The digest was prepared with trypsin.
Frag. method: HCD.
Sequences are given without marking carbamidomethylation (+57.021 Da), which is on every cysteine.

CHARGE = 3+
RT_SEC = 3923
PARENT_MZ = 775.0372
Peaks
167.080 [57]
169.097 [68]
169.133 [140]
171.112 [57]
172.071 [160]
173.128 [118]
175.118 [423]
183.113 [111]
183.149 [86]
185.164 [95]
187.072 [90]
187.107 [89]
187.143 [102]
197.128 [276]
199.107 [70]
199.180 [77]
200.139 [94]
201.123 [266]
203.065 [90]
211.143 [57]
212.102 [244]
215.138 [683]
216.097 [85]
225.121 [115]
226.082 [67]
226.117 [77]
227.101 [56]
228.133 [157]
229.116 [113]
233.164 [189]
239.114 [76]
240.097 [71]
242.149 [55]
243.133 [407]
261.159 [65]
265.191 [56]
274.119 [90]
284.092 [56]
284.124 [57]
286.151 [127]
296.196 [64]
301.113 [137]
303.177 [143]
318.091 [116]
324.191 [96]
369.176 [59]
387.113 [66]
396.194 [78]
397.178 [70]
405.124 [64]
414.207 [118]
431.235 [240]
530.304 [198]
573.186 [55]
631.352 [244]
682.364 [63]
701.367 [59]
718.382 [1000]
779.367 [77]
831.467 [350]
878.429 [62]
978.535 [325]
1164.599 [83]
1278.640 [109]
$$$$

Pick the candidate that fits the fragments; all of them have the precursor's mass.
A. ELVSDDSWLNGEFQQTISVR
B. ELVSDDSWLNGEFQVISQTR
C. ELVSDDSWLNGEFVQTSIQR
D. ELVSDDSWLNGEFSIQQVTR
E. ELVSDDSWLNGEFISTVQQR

Answer: E
Number of matched b and y ions: 6 for A, 6 for B, 7 for C, 7 for D and 11 for E.

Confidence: fairly high, 90%
Interpreted peaks: 169.097 int(VS-H2O), 172.071 int(NG), 173.128 int(IS-CO), 175.118 y1, 183.113 int(IS-H2O), 187.072 int(GE), 187.107 int(VS), 200.139 int(LN-CO), 201.123 int(IS), 203.065 int(SD), 215.138 a2, 225.121 b2-H2O, 228.133 int(LN), 233.164 int(FI-CO), 243.133 b2, 261.159 int(FI), 274.119 int(SW), 286.151 y2-NH3, 301.113 int(NGE), 303.177 y2, 318.091 int(SDD), 324.191 b3-H2O, 405.124 int(SDDS), 414.207 y3-NH3, 431.235 y3, 530.304 y4, 631.352 y5, 718.382 y6, 831.467 y7, 978.535 y8, 1164.599 y10, 1278.640 y11